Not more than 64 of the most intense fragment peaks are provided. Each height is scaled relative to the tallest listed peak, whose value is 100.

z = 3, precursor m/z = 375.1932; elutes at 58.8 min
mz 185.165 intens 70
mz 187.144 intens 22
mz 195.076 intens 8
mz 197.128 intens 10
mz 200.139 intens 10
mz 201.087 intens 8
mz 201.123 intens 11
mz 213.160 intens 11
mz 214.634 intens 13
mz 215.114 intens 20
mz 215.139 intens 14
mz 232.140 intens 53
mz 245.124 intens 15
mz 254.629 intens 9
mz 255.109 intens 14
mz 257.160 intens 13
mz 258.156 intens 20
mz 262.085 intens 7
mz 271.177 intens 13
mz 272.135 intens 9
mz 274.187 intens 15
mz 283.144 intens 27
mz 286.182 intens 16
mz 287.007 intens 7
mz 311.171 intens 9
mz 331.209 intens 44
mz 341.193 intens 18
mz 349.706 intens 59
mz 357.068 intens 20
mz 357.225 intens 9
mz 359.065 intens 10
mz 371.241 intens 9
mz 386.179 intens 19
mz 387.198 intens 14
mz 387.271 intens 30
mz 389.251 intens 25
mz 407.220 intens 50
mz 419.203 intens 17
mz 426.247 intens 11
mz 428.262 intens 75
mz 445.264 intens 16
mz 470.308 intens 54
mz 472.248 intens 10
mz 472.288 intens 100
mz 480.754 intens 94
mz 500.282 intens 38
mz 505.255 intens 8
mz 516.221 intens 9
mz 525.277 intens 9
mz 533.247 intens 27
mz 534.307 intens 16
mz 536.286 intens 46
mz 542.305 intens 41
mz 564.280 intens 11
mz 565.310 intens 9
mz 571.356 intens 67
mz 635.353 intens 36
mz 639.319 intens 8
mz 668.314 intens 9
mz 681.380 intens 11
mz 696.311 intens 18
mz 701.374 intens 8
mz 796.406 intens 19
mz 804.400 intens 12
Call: YFDRNPVGR (confidence 99%)
Modifications: none; Molecular formula: C50H74N16O14; Calculated monoisotopic mass: 1122.5570 Da; Explained intensity: 42%; Backbone bonds with an ion: 7 of 8; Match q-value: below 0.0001; Protein match: ABC transporter, ATP-binding protein (CT0259, Q8KFR3); Position in protein: 134-142; Taxon: Chlorobaculum tepidum
Annotated peaks:
mz 185.165 intens 70 "unassigned"
mz 187.144 intens 22 "unassigned"
mz 195.076 intens 8 "unassigned"
mz 197.128 intens 10 "unassigned"
mz 200.139 intens 10 "unassigned"
mz 201.087 intens 8 "unassigned"
mz 201.123 intens 11 "unassigned"
mz 213.160 intens 11 "unassigned"
mz 214.634 intens 13 "y4(2+)"
mz 215.114 intens 20 "y2-NH3"
mz 215.139 intens 14 "unassigned"
mz 232.140 intens 53 "y2"
mz 245.124 intens 15 "unassigned"
mz 254.629 intens 9 "unassigned"
mz 255.109 intens 14 "unassigned"
mz 257.160 intens 13 "unassigned"
mz 258.156 intens 20 "unassigned"
mz 262.085 intens 7 "unassigned"
mz 271.177 intens 13 "unassigned"
mz 272.135 intens 9 "unassigned"
mz 274.187 intens 15 "unassigned"
mz 283.144 intens 27 "a2"
mz 286.182 intens 16 "unassigned"
mz 287.007 intens 7 "unassigned"
mz 311.171 intens 9 "NPV internal"
mz 331.209 intens 44 "y3"
mz 341.193 intens 18 "y6-NH3(2+)"
mz 349.706 intens 59 "y6(2+)"
mz 357.068 intens 20 "unassigned"
mz 357.225 intens 9 "unassigned"
mz 359.065 intens 10 "unassigned"
mz 371.241 intens 9 "unassigned"
mz 386.179 intens 19 "DRN internal"
mz 387.198 intens 14 "unassigned"
mz 387.271 intens 30 "unassigned"
mz 389.251 intens 25 "unassigned"
mz 407.220 intens 50 "y7(2+)"
mz 419.203 intens 17 "FDR internal"
mz 426.247 intens 11 "unassigned"
mz 428.262 intens 75 "y4"
mz 445.264 intens 16 "unassigned"
mz 470.308 intens 54 "unassigned"
mz 472.248 intens 10 "unassigned"
mz 472.288 intens 100 "unassigned"
mz 480.754 intens 94 "y8(2+)"
mz 500.282 intens 38 "unassigned"
mz 505.255 intens 8 "unassigned"
mz 516.221 intens 9 "unassigned"
mz 525.277 intens 9 "y5-NH3"
mz 533.247 intens 27 "FDRN internal"
mz 534.307 intens 16 "unassigned"
mz 536.286 intens 46 "unassigned"
mz 542.305 intens 41 "y5"
mz 564.280 intens 11 "unassigned"
mz 565.310 intens 9 "unassigned"
mz 571.356 intens 67 "unassigned"
mz 635.353 intens 36 "unassigned"
mz 639.319 intens 8 "unassigned"
mz 668.314 intens 9 "a5"
mz 681.380 intens 11 "y6-NH3"
mz 696.311 intens 18 "b5"
mz 701.374 intens 8 "unassigned"
mz 796.406 intens 19 "y7-NH3"
mz 804.400 intens 12 "unassigned"

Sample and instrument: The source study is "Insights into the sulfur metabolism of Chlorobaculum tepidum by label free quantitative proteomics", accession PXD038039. The biological source of the sample is Chlorobaculum tepidum TLS. Experimental condition: material: whole cell lysate; time: 20 hours post incubation. Protease used: trypsin. Fragmentation was done with HCD.